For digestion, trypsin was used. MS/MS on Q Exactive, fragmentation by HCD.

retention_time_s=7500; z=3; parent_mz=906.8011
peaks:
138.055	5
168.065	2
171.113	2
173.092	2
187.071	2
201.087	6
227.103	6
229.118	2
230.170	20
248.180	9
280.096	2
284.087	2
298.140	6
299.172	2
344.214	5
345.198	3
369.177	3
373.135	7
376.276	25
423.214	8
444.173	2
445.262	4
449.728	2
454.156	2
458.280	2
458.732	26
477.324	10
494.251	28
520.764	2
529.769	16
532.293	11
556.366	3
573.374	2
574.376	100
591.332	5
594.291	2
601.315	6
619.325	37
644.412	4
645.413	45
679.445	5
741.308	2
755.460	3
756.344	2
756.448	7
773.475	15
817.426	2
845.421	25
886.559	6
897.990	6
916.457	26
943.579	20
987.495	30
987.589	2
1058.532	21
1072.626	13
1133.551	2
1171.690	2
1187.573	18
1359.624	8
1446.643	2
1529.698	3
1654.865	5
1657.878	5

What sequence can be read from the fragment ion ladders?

In neutral form, the 3+ precursor at m/z 906.8011 has a mass of 2717.381 Da.

y series | from C-terminus | start H2O + H+ (19.018):
y1 376.276: +357.258 = K(+229.16)
y2 477.324: +101.048 = T
y3 574.376: +97.052 = P
y4 645.413: +71.037 = A
y5 773.475: +128.062 = Q
y6 886.559: +113.084 = L/I
y7 943.579: +57.020 = G
y8 1072.626: +129.047 = E
y9 1171.690: +99.064 = V
What is left from the last y ion to MH+: 1546.70 = unidentified residues

b fragments, read from the N-terminus, starting with one proton (1.007):
b1 344.214: +343.207 = N with the terminal +229.16
b2 445.262: +101.048 = T
b3 532.293: +87.031 = S
b4 619.325: +87.032 = S
b6 845.421: +226.096 = possibly E + P (order not shown)
b7 916.457: +71.036 = A
b8 987.495: +71.038 = A
b9 1058.532: +71.037 = A
b10 1187.573: +129.041 = E
b12 1359.624: +172.051 = possibly D + G (order not shown)
b13 1446.643: +87.019 = S

The complement of y 1171.690 lies 101.06 from b 1446.643: T

What the steps support is [TMT6plex]-NTSS[226.096 Da]AAAE[172.051 Da]STVEGLQAPTK[TMT6plex]; they leave the rest open. Read L as L or I.

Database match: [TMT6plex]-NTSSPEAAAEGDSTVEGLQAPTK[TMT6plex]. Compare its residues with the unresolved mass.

PE accounts for the 226.096 gap (calc. 226.095).
GD accounts for the 172.051 gap (calc. 172.048).
The whole peptide comes to 2717.376 Da, against 2717.381 measured.

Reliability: 99%
Fragment ions: y3 at 574.376, y4 at 645.413, b4 at 619.325, b8 at 987.495, b7 at 916.457, y1 at 376.276, b6 at 845.421, b9 at 1058.532, whole tag at 230.170, y7 at 943.579, b10 at 1187.573, y5 at 773.475, y8 at 1072.626, b3 at 532.293, y2 at 477.324, b12 at 1359.624, int(AEGD) at 373.135, y5-NH3 at 756.448, b4-H2O at 601.315, int(PE) at 227.103, int(EA) at 201.087, int(PEA) at 298.140, y6 at 886.559, b1 at 344.214, a4 at 591.332, b2 at 445.262, int(PEAA) at 369.177, b14-H2O at 1529.698, y5-H2O at 755.460, y3-H2O at 556.366, y9 at 1171.690, b13 at 1446.643, int(GLQ) at 299.172, int(VE) at 229.118, int(EA-CO) at 173.092, a6 at 817.426, int(EG) at 187.071, int(GL) at 171.113